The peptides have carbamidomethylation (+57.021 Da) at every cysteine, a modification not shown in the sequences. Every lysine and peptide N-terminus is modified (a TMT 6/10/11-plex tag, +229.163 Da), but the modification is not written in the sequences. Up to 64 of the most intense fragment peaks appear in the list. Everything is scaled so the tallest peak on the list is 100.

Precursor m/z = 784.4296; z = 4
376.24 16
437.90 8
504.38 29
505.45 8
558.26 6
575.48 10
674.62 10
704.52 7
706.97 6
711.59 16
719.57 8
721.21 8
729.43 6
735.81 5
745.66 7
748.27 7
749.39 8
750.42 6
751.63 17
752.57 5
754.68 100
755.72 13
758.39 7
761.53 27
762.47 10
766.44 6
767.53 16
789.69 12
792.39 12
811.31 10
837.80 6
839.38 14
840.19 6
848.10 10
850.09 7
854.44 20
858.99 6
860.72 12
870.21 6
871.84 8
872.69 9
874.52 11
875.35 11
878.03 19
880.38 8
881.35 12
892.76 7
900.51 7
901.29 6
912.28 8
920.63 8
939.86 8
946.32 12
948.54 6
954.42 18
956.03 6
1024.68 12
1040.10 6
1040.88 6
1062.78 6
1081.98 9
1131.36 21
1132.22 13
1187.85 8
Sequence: N(deam)GFIQSLKDDPSQSANVLGEAQK
Certainty: probable, 85%
Precursor mass error: +0.9 ppm; Intensity explained: 43%; Cleavages seen: 11 of 22; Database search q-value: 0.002; Organism: Staphylococcus aureus; Measured neutral mass: 3133.689 Da; Order not fixed by the main ion series: N1-K8, P11-S12, Q13-A15
What each peak is: y1 = 376.24; y6^2 = 437.90; y2 = 504.38; y2+i = 505.45; y3 = 575.48; b8^2 = 674.62; y4 = 704.52; b17^3 = 754.68; y5 = 761.53; y5+i = 762.47; b10^2 = 789.69; b12-18^2 = 872.69; y6 = 874.52; b12^2 = 881.35; b15^2 = 1024.68; b16^2 = 1081.98; b17^2 = 1131.36; b18^2 = 1187.85

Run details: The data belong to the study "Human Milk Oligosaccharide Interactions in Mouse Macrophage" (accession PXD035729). The sample was taken from Mus musculus. Recorded for this sample: strain: RAW 264.7; material: macrophage cells; extract: streptavidin enrichment of probe-crosslinked proteins. Proteolytic enzyme: trypsin. Tandem mass spectra were obtained by CID. Expect fragment mass errors of up to 0.5 m/z.